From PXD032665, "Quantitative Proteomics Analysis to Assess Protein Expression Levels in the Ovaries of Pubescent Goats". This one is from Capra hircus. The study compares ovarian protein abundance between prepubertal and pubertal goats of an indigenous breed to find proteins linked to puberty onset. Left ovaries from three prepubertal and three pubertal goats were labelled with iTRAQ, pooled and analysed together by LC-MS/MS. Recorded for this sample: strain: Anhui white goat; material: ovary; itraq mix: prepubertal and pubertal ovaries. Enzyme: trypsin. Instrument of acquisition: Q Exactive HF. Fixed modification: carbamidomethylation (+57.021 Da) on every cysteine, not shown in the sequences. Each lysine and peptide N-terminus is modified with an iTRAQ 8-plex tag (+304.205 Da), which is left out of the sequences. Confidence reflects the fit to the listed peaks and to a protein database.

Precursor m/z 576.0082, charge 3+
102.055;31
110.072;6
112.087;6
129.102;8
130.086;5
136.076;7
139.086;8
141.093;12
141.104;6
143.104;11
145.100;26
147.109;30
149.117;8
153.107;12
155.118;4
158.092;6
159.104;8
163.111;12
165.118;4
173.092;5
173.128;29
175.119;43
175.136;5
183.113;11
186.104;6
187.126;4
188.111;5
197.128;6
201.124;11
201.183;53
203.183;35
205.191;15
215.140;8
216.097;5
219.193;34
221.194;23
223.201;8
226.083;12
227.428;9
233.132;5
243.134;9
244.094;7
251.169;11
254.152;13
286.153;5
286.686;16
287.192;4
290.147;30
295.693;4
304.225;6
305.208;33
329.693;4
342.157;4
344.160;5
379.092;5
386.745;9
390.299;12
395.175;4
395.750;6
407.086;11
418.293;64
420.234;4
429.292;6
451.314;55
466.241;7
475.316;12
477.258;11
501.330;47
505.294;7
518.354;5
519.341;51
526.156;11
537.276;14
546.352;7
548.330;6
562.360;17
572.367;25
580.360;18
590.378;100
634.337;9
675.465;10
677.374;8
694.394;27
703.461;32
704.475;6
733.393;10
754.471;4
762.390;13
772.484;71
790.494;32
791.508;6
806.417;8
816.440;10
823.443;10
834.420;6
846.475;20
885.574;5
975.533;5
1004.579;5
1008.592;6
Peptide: LTALSLENEK
ID confidence: 99%
Chemical formula: C62[13C]14H132N18[15N]2O24
Precursor mass error: -6.1 ppm
Backbone bonds with an ion: 9 of 9
Precursor neutral mass: 1725.003 Da
Peaks accounted for:
m/z 102.055: immonium E
m/z 305.208: whole tag
m/z 390.299: a1
m/z 418.293: b1
m/z 451.314: y1
m/z 501.330: b2-H2O
m/z 519.341: b2
m/z 572.367: b3-H2O
m/z 580.360: y2
m/z 590.378: b3
m/z 675.465: a4
m/z 677.374: y3-NH3
m/z 694.394: y3
m/z 703.461: b4
m/z 772.484: b5-H2O
m/z 790.494: b5
m/z 806.417: y4-NH3
m/z 823.443: y4
m/z 885.574: b6-H2O